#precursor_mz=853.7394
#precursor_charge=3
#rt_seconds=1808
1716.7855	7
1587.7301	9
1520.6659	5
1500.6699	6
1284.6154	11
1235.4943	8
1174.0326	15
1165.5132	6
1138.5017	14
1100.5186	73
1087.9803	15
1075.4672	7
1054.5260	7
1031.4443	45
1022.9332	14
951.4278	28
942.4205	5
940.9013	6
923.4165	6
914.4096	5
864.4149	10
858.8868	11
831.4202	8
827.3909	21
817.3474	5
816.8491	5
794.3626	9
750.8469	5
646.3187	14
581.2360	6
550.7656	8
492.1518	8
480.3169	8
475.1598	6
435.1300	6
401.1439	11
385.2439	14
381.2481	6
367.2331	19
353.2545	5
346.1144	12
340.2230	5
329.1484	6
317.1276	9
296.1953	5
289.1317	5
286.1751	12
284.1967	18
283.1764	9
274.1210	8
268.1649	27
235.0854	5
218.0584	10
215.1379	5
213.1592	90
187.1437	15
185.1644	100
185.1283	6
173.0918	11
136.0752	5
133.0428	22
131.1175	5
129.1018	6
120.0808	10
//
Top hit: VLATLC[+57.0215]GQESTDTERAPGKDTFY
Reliability: 99%
Mods: carbamidomethylation on C6
Calculated mass: 2558.1959 Da
Precursor error: +0.2 ppm
Bonds covered: 12 of 22
Protein: Mannan-binding lectin serine protease 2 (MASP2, O00187)
Precursor neutral mass: 2558.196 Da
Ions assigned:
120.0808,Imm-F
133.0428,Imm-C(cam)
136.0752,Imm-Y
173.0918,internal-AT
185.1283,internal-LA
185.1644,a2+
187.1437,internal-TL-CO
213.1592,b2+
215.1379,internal-TL
218.0584,internal-C[+57.0215]G
268.1649,internal-LAT-H2O
274.1210,internal-LC[+57.0215]
283.1764,internal-PGK
284.1967,b3+
286.1751,internal-LAT
329.1484,y2+
346.1144,internal-C[+57.0215]GQ
367.2331,b4-H2O+
385.2439,b4+
475.1598,internal-C[+57.0215]GQE
480.3169,b5-H2O+
646.3187,internal-PGKDTF
750.8469,y13++
794.3626,y14++
827.3909,y7+
858.8868,y15++
914.4096,y16-NH3++
942.4205,y17-H2O++
951.4278,y17++
1022.9332,y18-NH3++
1031.4443,y18++
1054.5260,y9+
1087.9803,y19++
1138.5017,y20++
1165.5132,y21-NH3++
1174.0326,y21++
1284.6154,y11+
1500.6699,y13+
1587.7301,y14+
1716.7855,y15+

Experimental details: The biological material was derived from Homo sapiens. Experimental condition: material: urine; clinical group: healthy; extract: protein fraction (ultrafiltration retentate, digested); fraction: fraction 6; method: LC-MS/MS, Q Exactive. Peptide fragmentation: HCD.